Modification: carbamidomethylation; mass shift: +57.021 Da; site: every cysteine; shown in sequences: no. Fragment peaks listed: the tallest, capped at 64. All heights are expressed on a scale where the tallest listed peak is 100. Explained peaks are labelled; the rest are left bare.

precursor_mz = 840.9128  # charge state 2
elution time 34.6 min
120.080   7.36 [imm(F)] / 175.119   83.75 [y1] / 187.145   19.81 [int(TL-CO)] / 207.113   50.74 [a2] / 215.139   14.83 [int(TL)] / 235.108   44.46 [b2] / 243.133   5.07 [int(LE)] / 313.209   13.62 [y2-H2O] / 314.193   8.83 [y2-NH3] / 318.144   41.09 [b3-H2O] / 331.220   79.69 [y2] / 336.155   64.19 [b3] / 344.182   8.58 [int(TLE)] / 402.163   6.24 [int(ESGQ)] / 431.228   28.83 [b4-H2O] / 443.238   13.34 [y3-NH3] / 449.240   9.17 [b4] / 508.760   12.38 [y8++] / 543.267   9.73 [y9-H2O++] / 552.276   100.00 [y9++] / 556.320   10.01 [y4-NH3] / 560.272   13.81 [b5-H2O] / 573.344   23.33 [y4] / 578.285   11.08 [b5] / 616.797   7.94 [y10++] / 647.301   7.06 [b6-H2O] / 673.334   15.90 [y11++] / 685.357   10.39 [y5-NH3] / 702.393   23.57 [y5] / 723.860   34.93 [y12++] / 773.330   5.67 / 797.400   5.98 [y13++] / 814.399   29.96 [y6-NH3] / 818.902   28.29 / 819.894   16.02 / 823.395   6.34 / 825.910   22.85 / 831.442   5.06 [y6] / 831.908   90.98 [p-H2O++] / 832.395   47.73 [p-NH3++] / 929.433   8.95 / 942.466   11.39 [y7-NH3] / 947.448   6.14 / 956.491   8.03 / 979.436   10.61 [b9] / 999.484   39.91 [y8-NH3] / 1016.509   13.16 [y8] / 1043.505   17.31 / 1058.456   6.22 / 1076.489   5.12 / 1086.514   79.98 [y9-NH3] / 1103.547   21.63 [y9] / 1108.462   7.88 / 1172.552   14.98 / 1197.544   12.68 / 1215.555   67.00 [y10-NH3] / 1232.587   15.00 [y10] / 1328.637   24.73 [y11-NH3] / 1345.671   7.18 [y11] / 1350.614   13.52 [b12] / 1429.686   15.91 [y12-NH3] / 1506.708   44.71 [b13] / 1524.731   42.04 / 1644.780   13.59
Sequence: SFTLESGQEEIERR, confident
Molecular formula: C70H113N21O27
Intensity explained: 86%
From protein: High-temperature-induced dauer-formation protein (SMACR_06534, A0A8S8ZXE5)
Residues: 568-581
Precursor neutral mass: 1679.811 Da
Stretches of unproven order: G7-Q8, I11-E12

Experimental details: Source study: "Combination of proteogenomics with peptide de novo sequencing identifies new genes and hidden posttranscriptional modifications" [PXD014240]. Derived from Sordaria macrospora. Experimental condition: strain: R19027 (wild type); genotype: wild type; genome: PRJNA391581; material: mycelium; time: 7 days; medium: BMM liquid medium; method: trypsin digestion, pH 8. Digestion of the proteins employed trypsin.